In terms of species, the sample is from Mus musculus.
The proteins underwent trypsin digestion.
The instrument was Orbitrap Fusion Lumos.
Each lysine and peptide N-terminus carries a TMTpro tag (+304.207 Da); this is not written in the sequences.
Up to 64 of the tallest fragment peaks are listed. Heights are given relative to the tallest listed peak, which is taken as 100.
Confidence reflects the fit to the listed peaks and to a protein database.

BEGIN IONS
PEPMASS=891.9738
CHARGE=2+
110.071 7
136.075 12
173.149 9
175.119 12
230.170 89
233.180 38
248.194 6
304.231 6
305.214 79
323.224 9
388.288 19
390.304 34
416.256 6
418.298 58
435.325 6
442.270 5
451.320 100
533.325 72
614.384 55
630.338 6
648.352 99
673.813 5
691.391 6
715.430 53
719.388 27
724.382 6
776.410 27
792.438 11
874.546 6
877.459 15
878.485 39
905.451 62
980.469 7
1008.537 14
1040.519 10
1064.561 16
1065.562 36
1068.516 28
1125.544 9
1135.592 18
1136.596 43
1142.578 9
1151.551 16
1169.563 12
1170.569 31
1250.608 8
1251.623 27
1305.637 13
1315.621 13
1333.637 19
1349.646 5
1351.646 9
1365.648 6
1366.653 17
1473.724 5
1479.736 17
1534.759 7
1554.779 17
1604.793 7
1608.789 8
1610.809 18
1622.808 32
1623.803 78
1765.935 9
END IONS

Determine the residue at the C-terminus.
Lysine, symbol K.

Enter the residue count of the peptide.
It has 10 residues.

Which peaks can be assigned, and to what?
451.32 [y1] | 614.38 [y2] | 715.43 [y3] | 1064.56 [y6] | 1135.59 [y7] | 1365.65 [y9] | 418.30 [b1] | 533.33 [b2] | 648.35 [b3] | 719.39 [b4] | 776.41 [b5] | 905.45 [b6] | 1068.52 [b7] | 1169.56 [b8] | 630.34 [b3-H2O] | 1151.55 [b8-H2O] | 390.30 [a1] | 691.39 [a4] | 877.46 [a6] | 1040.52 [a7] | 136.08 [imm Y] | 305.21 [intact tag]

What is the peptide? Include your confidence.
LDDAGEYTYK
Confidence: 99%
Other candidates: -

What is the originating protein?
Titin (Ttn, A2ASS6), residues 2689 to 2698.